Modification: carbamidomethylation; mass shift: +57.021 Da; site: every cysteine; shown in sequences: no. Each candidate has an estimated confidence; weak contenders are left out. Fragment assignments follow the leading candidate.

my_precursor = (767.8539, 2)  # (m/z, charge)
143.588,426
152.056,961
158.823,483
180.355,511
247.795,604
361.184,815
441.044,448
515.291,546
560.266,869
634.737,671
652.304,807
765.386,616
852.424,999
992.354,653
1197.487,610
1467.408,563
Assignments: 361.18 = y(3), 652.30 = y(5), 765.39 = y(6), 852.42 = y(7), 1197.49 = y(10)
Hits:
  [-17.0265]-QLLDDDSLYQDAR (0.90)
Elemental formula: C65H99N17O26; Error: -1.0 ppm; Share of listed intensity explained: 36%; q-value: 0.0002; Protein match: Tight junction protein ZO-1 (zoo-1, Q8I103); Location: 830-842; Protein's organism: Caenorhabditis elegans; Measured neutral mass: 1533.693 Da

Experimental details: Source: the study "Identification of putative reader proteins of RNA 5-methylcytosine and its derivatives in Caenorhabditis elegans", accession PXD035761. The specimen is from Caenorhabditis elegans. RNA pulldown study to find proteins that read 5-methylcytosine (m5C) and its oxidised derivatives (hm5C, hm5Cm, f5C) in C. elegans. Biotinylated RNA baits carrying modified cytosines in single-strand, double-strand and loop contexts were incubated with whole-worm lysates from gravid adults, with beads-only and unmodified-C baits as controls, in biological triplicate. Sample details: material: whole worm lysate, RNA bait pulldown; time: gravid adult; medium: NGM plates with E. coli HB101. Protease: trypsin. The measurements were made on Q Exactive. Processing: isotope clusters collapsed and converted to charge 1; other peaks left as measured.